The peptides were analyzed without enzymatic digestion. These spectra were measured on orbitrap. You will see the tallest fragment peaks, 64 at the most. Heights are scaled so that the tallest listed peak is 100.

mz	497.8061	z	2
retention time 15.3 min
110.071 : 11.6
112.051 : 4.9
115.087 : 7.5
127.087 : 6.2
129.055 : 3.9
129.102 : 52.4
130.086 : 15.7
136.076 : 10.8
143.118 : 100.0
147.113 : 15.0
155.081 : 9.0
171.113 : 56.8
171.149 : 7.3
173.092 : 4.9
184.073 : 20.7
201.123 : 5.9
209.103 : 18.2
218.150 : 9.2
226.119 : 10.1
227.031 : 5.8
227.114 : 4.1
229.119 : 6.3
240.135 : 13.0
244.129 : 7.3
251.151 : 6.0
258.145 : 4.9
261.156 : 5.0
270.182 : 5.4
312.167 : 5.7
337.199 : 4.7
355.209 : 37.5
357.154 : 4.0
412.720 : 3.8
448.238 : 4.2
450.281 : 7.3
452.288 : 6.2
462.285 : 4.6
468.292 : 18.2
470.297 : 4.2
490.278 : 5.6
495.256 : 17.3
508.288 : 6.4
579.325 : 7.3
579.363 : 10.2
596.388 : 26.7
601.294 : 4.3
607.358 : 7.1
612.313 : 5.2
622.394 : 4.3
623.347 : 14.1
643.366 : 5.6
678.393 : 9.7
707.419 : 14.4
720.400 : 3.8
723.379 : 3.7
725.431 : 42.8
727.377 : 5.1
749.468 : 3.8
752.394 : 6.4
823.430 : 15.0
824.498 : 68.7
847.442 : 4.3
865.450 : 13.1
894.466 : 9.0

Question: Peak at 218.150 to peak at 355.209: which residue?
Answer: The two peaks differ by 137.059; this matches histidine (H), residue mass 137.059.

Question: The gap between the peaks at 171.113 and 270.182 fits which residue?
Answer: Observed 99.069, residue mass 99.068, matched to valine (V).

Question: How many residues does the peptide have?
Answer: Residues: 9.

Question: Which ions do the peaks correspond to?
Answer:
143.118 a2
824.498 y7
171.113 b2
129.102 y1-H2O
725.431 y6
355.209 y3
596.388 y5
468.292 y4
209.103 int(HA)
130.086 y1-NH3
147.113 y1
707.419 y6-H2O
240.135 int(EK-H2O)
110.071 imm H
579.363 y5-NH3
218.150 y2
450.281 y4-H2O
508.288 int(EKIH)
229.119 int(VE)
251.151 int(IH)
201.123 y2-NH3
270.182 b3
258.145 int(EK)
337.199 y3-H2O
462.285 y8++
622.394 b6-H2O
470.297 int(VEKI)

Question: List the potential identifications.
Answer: AVVEKIHAK
Match confidence: 0.99
Probably mixed in: VAAEKSFNK (2+, m/z 497.27): y2 261.156, y4 495.256, y5 623.347, y6 752.394, y7 823.430, y8 894.466